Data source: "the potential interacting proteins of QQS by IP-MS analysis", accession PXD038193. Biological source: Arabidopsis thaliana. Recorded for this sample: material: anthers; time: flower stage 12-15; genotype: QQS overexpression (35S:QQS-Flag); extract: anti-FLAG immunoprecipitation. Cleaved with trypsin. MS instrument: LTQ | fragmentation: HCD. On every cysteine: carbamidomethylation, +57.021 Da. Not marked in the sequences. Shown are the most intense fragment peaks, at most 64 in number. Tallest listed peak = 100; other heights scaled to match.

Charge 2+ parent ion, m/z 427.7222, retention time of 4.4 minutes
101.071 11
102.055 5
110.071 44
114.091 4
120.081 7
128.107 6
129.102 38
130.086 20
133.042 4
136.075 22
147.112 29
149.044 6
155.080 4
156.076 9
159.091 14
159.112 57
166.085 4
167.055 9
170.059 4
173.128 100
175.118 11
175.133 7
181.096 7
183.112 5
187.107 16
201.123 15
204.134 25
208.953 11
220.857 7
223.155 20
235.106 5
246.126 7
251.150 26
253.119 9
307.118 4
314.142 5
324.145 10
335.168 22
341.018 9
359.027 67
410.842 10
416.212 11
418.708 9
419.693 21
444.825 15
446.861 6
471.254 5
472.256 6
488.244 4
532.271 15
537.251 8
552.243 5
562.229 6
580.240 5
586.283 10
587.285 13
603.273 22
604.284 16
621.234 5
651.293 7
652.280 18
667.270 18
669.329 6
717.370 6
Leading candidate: HLTSPDGK, very high
Modifications: none; Mass error: +0.5 ppm; Cleavages seen: 5 of 7; Neutral mass: 853.430 Da; Order taken from the database: T3-S4, P5-D6
Fragment matches: 147.112 y(1), 204.134 y(2), 416.212 y(4), 604.284 y(6), 717.370 y(7), 251.150 b(2), 129.102 y(1)-H2O, 130.086 y(1)-NH3, 187.107 y(2)-NH3, 586.283 y(6)-H2O, 223.155 a(2), 110.071 imm H